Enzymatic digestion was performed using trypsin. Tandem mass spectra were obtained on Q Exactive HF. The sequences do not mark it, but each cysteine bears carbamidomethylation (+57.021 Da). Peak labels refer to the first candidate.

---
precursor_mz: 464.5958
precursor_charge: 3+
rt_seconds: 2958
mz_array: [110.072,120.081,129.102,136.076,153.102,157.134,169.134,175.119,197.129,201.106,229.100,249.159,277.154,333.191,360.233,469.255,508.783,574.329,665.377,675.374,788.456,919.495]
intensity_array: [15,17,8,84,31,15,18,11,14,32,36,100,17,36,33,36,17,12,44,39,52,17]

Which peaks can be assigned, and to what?
175.12 [y1 +R]; 360.23 [y3 +GK]; 574.33 [y5 +VD]; 675.37 [y6 +T]; 788.46 [y7 +L]; 919.50 [y8 +M]; 508.78 [y9^2 +P]; 277.15 [b2 +YI]; 249.16 [a2]; 169.13 [internal-VP-CO]; 197.13 [internal-VP]; 201.11 [internal-PM-CO]; 229.10 [internal-PM]; 136.08 [imm. Y]

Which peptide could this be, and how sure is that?
YIVPMLTVDGKR (99%)

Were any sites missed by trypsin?
Cleavage was missed after K11, for a total of 1.